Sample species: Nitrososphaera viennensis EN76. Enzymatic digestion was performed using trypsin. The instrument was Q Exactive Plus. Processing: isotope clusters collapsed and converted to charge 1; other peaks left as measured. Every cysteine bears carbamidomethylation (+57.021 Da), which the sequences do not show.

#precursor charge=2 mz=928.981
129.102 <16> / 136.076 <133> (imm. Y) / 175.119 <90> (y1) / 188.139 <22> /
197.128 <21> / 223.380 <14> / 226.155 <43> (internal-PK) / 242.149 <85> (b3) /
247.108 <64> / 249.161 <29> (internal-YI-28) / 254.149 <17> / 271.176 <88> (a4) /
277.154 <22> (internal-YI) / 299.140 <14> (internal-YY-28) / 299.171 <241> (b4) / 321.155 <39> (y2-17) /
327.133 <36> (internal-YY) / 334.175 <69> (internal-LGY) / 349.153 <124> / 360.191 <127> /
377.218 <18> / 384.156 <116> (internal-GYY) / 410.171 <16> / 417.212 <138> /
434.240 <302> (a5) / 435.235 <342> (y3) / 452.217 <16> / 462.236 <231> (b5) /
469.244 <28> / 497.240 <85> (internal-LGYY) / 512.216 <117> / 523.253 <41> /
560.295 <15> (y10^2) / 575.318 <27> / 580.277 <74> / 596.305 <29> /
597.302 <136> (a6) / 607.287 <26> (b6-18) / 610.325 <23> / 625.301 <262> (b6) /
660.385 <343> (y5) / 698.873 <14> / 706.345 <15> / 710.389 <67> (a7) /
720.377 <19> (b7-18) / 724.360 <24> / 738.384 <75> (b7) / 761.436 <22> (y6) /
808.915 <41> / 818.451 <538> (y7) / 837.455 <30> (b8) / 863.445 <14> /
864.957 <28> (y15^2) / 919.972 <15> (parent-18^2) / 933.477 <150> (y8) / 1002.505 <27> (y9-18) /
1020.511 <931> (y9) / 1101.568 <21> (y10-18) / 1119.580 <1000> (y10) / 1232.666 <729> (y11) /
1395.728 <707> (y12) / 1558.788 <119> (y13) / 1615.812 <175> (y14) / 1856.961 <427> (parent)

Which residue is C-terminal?
Residue: arginine (R).

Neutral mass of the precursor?
1855.947 Da, obtained as 2 × (m/z − 1.00728).

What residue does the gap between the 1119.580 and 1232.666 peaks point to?
Gap 113.086: leucine or isoleucine (L/I), residue mass 113.084.

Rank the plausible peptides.
1) GALGYYIVSDGTPKPYR - 0.99

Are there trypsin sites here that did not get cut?
No.

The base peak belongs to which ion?
The signal at m/z 1119.580 is annotated y10: the last 10 residues (VSDGTPKPYR), charge 1+.

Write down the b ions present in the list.
b3, b4, b5, b6, b7 and b8.